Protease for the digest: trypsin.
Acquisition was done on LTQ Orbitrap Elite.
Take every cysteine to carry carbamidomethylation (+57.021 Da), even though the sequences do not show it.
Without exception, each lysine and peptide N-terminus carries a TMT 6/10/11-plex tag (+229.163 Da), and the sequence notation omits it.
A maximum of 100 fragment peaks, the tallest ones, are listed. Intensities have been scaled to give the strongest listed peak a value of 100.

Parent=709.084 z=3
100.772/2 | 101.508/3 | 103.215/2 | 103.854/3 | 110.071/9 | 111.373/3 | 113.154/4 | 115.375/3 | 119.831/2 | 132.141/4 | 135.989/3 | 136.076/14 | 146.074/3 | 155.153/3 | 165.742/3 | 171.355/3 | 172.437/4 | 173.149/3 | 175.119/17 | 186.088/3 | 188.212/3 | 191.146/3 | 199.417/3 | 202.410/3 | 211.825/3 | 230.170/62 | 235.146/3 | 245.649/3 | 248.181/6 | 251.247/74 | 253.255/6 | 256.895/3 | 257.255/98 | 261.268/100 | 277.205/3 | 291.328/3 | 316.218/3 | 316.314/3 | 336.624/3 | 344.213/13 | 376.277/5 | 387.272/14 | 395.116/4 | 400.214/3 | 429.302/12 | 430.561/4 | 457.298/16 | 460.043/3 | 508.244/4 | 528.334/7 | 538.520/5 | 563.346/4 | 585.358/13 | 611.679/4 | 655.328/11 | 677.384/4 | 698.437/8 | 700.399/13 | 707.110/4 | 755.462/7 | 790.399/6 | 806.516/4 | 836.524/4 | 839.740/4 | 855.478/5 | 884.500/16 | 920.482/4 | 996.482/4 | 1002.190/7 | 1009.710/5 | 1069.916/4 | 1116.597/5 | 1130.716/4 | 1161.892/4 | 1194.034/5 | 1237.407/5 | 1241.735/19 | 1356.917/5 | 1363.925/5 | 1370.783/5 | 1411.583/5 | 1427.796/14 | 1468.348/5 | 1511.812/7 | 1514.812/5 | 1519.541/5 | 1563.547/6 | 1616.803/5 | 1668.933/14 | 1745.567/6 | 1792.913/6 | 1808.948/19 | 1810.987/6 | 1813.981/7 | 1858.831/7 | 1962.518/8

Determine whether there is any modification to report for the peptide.
No, none.

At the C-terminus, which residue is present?
Arginine (R).

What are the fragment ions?
y1: 175.119
y3: 387.272
y6: 700.399
y9: 1241.735
y10: 1370.783
y11: 1427.796
y14: 1668.933
b1: 344.213
b2: 457.298
b3: 528.334
b4: 585.358
b5: 698.437
b6: 755.462
b7: 884.500
y10-NH3(2+): 677.384
a1: 316.218
a2: 429.302
int(PSKPTD): 855.478
cleaved tag: 230.170

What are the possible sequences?
  NIAGLGEPSKPTDVIR | confident

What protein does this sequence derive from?
non-specific serine/threonine protein kinase (MGAL_10B021125, A0A8B6EEP5), residues 3037 to 3052 (not unique: other genes encoding it, 1).